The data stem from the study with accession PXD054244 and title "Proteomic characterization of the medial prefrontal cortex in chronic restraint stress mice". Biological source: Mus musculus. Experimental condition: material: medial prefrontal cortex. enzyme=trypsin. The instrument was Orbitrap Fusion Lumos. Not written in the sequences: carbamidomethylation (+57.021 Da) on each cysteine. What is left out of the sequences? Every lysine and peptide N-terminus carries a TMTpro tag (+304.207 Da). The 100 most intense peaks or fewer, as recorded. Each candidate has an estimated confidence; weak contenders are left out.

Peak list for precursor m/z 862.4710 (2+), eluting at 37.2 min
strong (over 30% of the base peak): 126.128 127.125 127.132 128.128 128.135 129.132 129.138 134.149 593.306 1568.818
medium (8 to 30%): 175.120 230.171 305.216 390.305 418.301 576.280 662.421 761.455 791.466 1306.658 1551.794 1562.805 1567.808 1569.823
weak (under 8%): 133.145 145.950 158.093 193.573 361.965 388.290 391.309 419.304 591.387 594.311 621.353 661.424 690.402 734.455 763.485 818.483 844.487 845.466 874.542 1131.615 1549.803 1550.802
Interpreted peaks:
175.120  y1
593.306  y5
1306.658  y12
418.301  b1
690.402  b4
761.455  b5
874.542  b6
1131.615  b8
1549.803  b12
158.093  y1-NH3
576.280  y5-NH3
390.305  a1
662.421  a4
305.216  cleaved tag
126.128  reporter ion
127.125  reporter ion
127.132  reporter ion
128.128  reporter ion
128.135  reporter ion
129.132  reporter ion
129.138  reporter ion
133.145  reporter ion
134.149  reporter ion
391.309  a1 iso1
419.304  b1 iso1
594.311  y5 iso1
1550.802  b12 iso1
1551.794  b12 iso2
ID: LASNALQEPSSFR (firm)
PTMs: only the fixed ones; Elemental formula: C69[13C]7H123N19[15N]2O24; Share of listed intensity explained: 81%; Source protein: 3'-5' RNA helicase YTHDC2 (Ythdc2, B2RR83); Position in protein: 1084-1096; Residues the ladder does not order: A2-N4, Q7-E8, P9-F12